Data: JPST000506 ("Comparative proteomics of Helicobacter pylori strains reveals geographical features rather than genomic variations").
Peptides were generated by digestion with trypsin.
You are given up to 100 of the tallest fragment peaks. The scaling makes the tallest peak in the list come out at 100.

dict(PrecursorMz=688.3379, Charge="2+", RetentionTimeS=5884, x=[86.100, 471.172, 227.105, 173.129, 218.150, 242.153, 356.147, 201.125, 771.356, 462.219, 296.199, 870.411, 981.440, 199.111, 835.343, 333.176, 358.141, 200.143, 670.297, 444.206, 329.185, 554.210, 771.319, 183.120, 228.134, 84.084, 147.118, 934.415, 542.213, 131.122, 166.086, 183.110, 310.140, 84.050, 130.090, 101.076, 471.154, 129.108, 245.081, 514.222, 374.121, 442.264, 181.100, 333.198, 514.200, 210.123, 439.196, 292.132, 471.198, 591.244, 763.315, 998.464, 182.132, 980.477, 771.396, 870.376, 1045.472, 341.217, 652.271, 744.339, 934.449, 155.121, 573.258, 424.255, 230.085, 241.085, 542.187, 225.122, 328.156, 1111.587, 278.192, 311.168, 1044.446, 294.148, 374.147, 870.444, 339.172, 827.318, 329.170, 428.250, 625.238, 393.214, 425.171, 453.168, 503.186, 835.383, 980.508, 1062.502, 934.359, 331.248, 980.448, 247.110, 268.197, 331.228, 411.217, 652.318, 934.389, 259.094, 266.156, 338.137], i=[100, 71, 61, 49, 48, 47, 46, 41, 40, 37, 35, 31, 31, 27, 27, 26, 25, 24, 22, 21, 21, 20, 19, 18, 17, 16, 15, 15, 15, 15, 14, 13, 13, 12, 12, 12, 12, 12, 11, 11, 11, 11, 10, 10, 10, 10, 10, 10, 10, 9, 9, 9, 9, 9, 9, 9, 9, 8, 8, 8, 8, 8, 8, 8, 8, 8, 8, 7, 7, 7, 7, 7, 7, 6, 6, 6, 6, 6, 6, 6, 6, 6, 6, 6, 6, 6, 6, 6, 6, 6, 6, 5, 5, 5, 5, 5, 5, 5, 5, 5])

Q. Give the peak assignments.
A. 173.13 -> a2 | 183.11 -> b2-H2O | 201.13 -> b2 | 218.15 -> y2 | 296.20 -> b3-H2O | 333.18 -> y3 | 338.14 -> PEE-H2O internal | 341.22 -> IQV internal | 356.15 -> PEE internal | 374.12 -> EED internal | 424.26 -> b4-H2O | 428.25 -> SIQV internal | 442.26 -> b4 | 444.21 -> y4-H2O | 462.22 -> y4 | 471.17 -> PEED internal | 573.26 -> y5-H2O | 670.30 -> y6-H2O | 835.34 -> y7 | 934.42 -> y8

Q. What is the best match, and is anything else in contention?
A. LSIQVM[Oxidation]PEEDAK (confidence 0.99)

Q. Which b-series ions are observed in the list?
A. b2 and b4.

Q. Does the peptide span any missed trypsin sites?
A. No missed sites.